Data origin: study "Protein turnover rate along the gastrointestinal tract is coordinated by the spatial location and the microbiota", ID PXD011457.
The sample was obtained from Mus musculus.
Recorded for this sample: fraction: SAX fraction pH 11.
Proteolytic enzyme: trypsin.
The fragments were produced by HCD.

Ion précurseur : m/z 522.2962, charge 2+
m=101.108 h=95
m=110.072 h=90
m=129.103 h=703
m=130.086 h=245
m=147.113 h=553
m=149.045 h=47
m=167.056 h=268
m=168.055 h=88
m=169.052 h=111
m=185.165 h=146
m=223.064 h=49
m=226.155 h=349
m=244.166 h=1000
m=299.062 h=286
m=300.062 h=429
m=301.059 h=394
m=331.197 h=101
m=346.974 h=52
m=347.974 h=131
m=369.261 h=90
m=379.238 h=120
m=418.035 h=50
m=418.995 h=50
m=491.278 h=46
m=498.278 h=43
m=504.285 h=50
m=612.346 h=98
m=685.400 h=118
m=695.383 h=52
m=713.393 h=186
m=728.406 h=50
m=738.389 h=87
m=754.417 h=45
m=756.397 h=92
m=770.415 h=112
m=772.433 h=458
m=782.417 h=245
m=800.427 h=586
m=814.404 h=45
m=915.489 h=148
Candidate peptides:
  VLRENTSPK, 99%
Elemental formula: C44H78N14O15; Theoretical neutral mass: 1042.5771 Da; Explained intensity: 64%; Bonds covered: 5 of 8; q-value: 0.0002; Protein match: Receptor tyrosine-protein kinase erbB-2 (Erbb2, P70424); Residues: 755-763; Taxon: Mus musculus; Stretches of unproven order: V1-R3, E4-N5
Peak annotations: imm. K 101.108; y(1)-H2O 129.103; y(1)-NH3 130.086; y(1) 147.113; a(2) 185.165; y(2)-H2O 226.155; y(2) 244.166; y(3) 331.197; b(3) 369.261; b(5) 612.346; a(6) 685.400; b(6)-H2O 695.383; b(6) 713.393; a(7) 772.433; b(7)-H2O 782.417; b(7) 800.427; y(7)-NH3 814.404